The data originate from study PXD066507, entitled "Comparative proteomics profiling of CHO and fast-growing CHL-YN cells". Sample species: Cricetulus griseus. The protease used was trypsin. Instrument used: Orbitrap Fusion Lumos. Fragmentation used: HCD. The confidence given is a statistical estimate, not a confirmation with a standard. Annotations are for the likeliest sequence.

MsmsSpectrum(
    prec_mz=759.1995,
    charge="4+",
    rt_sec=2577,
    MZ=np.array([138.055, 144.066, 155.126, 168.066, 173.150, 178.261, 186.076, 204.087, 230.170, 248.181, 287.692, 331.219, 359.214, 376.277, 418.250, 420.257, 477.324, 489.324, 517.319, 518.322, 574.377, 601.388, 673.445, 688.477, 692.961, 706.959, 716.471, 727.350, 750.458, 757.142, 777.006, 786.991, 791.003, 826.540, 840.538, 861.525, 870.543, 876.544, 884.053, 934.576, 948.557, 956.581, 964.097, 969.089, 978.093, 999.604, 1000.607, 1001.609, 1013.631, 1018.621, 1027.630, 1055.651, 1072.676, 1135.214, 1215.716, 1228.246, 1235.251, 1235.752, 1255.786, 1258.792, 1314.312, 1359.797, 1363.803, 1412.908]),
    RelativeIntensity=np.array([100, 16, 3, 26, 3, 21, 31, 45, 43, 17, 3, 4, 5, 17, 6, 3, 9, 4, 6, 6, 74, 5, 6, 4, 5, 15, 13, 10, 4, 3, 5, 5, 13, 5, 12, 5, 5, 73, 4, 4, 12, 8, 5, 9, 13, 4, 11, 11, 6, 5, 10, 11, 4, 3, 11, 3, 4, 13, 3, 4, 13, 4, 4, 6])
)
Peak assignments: y1 +K(tmt) (376.277); y2 +T (477.324); y3 +P (574.377); y3²⁺ (287.692); y4 +V (673.445); y6 +TS (861.525); y7 +S (948.557); y10 +PAV (1215.716); y11²⁺ +K(tmt) (786.991); y14²⁺ +PLE (956.581); y15²⁺ +K(tmt) (1135.214); y15³⁺ (757.142); b1 +(tmt)-E (359.214); b2 +K(tmt) (716.471); b5 +PLE (1055.651); b6 +K(tmt) (1412.908); b6²⁺ (706.959); b8²⁺ +PA (791.003); b9²⁺ +V (840.538); b10²⁺ +S (884.053); b11²⁺ +T (934.576); b12²⁺ +S (978.093); b13²⁺ +V (1027.630); b12-H2O²⁺ (969.089); b13-H2O²⁺ (1018.621); a1 (331.219); a2 (688.477); HexNAc fragment oxonium (138.055); HexNAc fragment oxonium (144.066); HexNAc-2H2O oxonium (168.066); HexNAc-H2O oxonium (186.076); HexNAc oxonium (204.087); Y0³⁺ (876.544); Y0²⁺ (1314.312); whole tag (230.170)
Candidate: (tmt)-EK(tmt)PLEK(tmt)PAVSTSVPTK(tmt), carrying O-linked sugar of composition HexNAc2 (+406.159 Da) at an undetermined site
Match probability: 90%
Alternatives: none found
Neutral mass: 3032.769 Da